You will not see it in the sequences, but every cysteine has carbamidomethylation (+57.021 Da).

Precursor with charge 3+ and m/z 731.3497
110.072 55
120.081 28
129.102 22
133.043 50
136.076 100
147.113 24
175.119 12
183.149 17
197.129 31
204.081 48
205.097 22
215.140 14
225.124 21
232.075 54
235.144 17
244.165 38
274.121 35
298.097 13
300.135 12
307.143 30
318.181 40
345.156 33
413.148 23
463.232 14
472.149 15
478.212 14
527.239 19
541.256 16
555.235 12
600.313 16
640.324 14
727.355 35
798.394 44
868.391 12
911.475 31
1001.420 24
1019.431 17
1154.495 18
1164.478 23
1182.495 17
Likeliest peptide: VYDLHGSCSYVLASVCHPK
Match confidence: 0.99
Formula: C96H146N26O29S2
Mass error: +3.7 ppm
Explained intensity: 52%
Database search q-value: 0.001
Protein match: Mucin-2 (Fcgbp, E9Q9C6)
Protein positions: 2049-2067
Measured neutral mass: 2191.027 Da
Assignments: immonium H 110.072, y1-18 129.102, immonium C(cam) 133.043, immonium Y 136.076, y1 147.113, a2 235.144, y2 244.165, CH internal 298.097, y4 541.256, y5 640.324, y6 727.355, y7 798.394, y8 911.475, b9-18 1001.420, b9 1019.431, a10 1154.495, b10-18 1164.478, b10 1182.495

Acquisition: Sample organism: Mus musculus. Sample conditions: material: small intestine-derived extracellular vesicles; treatment: high-fat diet; extract: ultracentrifugation and sucrose cushion EV pellet. The proteins underwent trypsin digestion. Mass spectrometer used: Q Exactive HF.